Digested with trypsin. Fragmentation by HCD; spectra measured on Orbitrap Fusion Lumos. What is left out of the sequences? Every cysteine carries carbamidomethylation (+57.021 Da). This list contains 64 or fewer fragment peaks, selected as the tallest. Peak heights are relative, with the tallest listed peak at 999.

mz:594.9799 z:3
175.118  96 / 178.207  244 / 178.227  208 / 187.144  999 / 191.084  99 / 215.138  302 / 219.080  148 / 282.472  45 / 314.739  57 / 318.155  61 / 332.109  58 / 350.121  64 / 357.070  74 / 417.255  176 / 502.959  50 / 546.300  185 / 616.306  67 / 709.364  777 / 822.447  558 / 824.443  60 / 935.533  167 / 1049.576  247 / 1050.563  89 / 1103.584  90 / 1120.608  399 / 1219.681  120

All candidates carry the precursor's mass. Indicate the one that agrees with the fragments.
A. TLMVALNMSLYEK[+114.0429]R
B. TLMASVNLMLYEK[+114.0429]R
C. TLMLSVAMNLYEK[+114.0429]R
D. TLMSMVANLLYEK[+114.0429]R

The answer is D. Compare the matched b and y ions: 6 for A, 6 for B, 6 for C and 10 for D.

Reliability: almost certain, 99%
Marked peaks: y1 175.118, a2 187.144, int MS-CO 191.084, b2 215.138, int MS 219.080, int MSM-H2O 332.109, int MSM 350.121, y2 417.255, y3 546.300, y4 709.364, y5 822.447, y6 935.533, y7 1049.576, y8-NH3 1103.584, y8 1120.608, y9 1219.681